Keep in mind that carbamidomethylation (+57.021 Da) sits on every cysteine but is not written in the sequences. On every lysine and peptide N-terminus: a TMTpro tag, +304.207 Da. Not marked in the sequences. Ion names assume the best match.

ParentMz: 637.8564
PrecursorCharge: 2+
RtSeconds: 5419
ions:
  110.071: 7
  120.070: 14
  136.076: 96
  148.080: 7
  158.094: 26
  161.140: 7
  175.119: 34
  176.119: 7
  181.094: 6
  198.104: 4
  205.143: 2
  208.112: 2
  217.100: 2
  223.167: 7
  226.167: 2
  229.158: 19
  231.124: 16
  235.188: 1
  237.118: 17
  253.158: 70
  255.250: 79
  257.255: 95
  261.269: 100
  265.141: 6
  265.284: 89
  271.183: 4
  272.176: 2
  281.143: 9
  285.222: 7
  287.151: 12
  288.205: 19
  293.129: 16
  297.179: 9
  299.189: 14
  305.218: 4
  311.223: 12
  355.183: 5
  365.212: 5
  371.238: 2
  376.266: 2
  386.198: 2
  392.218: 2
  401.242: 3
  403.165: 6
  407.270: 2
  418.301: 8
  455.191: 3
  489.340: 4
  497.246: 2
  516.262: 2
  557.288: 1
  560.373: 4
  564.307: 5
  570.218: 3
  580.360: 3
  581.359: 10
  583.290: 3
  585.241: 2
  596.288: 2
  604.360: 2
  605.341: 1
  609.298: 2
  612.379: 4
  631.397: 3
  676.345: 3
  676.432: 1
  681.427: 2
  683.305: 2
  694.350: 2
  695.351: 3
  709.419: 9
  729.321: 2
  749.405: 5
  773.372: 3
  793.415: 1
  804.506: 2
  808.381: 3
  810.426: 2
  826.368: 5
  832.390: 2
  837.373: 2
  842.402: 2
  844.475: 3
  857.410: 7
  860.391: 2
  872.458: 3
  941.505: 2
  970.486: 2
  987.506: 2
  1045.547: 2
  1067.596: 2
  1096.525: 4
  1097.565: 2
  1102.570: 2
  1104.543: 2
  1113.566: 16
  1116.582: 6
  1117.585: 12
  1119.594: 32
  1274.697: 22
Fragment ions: y1 +R at 175.119; y2 +L at 288.205; y5 +QYD at 694.350; y6 +Y at 857.410; b1 +I at 418.301; b2 +Y at 581.359; b3 +Q at 709.419; b5 +YD at 987.506; y1-NH3 at 158.094; y3-NH3 at 386.198; y5-H2O at 676.345; b5-NH3 at 970.486; a3 at 681.427; precursor at 1274.697; internal YQY at 455.191; internal YQYD at 570.218; imm Y at 136.076
Match: IYQYDLR
Confidence: 85%
Mods: only the fixed ones; Precursor mass error: -0.7 ppm; Explained intensity: 23%; Backbone bonds with an ion: 5 of 6; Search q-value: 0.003; Observed mass: 1273.698 Da; Order not shown by the fragments: Y4-D5

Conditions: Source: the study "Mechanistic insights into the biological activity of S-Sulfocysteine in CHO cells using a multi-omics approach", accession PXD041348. Organism(s): Cricetulus griseus. The peptides come from proteins digested with trypsin. Mass spectrometer: timsTOF Pro.